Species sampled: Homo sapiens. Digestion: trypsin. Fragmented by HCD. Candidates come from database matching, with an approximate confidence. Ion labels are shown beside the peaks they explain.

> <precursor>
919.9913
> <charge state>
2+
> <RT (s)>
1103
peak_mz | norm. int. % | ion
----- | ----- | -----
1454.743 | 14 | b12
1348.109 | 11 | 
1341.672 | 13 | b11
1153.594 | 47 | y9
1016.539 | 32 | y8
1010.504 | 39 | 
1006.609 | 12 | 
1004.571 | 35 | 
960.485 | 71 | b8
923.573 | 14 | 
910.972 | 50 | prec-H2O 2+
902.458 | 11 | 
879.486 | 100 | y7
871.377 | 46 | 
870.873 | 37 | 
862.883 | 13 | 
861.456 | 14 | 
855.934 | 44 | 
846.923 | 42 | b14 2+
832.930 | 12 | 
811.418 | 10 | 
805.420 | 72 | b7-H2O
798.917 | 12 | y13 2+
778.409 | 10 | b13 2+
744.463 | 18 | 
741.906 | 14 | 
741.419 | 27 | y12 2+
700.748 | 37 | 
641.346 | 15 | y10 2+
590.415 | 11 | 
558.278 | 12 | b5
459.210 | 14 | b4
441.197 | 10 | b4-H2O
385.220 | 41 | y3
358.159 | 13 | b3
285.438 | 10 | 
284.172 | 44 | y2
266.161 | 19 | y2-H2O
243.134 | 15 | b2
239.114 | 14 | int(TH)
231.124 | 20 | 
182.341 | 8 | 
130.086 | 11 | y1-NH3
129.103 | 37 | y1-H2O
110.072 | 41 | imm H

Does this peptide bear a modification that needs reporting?
No, nothing to report.

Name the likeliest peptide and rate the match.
{"LEDTVKHHPHFLTHK": "99%"}

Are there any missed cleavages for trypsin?
1 found, after K6.

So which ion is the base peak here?
That's y7 at m/z 879.486, in other words the last 7 residues (PHFLTHK), charge 1+.

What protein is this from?
Unconventional myosin-Ic (MYO1C, O00159), residues 513 to 527.